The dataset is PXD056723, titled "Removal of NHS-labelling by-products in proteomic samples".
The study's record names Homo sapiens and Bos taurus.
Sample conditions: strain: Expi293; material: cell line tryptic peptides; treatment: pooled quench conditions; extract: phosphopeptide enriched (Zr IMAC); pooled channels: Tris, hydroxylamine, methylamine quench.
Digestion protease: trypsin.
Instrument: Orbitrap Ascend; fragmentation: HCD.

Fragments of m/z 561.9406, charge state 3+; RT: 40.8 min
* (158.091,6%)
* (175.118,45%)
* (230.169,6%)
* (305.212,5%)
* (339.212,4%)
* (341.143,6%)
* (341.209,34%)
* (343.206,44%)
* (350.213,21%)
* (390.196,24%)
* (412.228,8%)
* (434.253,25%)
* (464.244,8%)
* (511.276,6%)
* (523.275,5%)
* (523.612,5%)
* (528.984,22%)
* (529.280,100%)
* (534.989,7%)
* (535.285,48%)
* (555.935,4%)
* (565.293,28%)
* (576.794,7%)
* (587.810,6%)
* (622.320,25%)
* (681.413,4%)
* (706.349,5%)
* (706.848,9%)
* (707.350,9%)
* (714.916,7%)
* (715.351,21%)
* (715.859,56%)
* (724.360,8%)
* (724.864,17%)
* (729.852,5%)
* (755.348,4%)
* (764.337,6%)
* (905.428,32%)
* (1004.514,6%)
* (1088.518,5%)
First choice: [TMTpro]-EMPQDLRS[Phospho]PAR
Reliability: 0.99
Alternative assignments: n/a
Modifications: a TMTpro tag on the N-terminus and phosphorylation on S8 | Chemical formula: C61[13C]7H116N19[15N]2O24PS | Precursor error: -8.1 ppm | Precursor neutral mass: 1682.800 Da
Peak identities:
* (158.091,6%) "y1-NH3"
* (175.118,45%) "y1"
* (230.169,6%) "?"
* (305.212,5%) "tag ion"
* (339.212,4%) "?"
* (341.143,6%) "int PQD"
* (341.209,34%) "y6-H3PO4 2+"
* (343.206,44%) "y3"
* (350.213,21%) "?"
* (390.196,24%) "y6 2+"
* (412.228,8%) "y4-H3PO4"
* (434.253,25%) "b1"
* (464.244,8%) "?"
* (511.276,6%) "y9-H3PO4 2+"
* (523.275,5%) "?"
* (523.612,5%) "?"
* (528.984,22%) "?"
* (529.280,100%) "precursor-H3PO4 3+"
* (534.989,7%) "?"
* (535.285,48%) "?"
* (555.935,4%) "precursor-H2O 3+"
* (565.293,28%) "b2"
* (576.794,7%) "y10-H3PO4 2+"
* (587.810,6%) "b7 2+"
* (622.320,25%) "b8-H3PO4 2+"
* (681.413,4%) "y6-H3PO4"
* (706.349,5%) "?"
* (706.848,9%) "?"
* (707.350,9%) "?"
* (714.916,7%) "?"
* (715.351,21%) "?"
* (715.859,56%) "?"
* (724.360,8%) "?"
* (724.864,17%) "?"
* (729.852,5%) "?"
* (755.348,4%) "b10 2+"
* (764.337,6%) "?"
* (905.428,32%) "b5"
* (1004.514,6%) "?"
* (1088.518,5%) "?"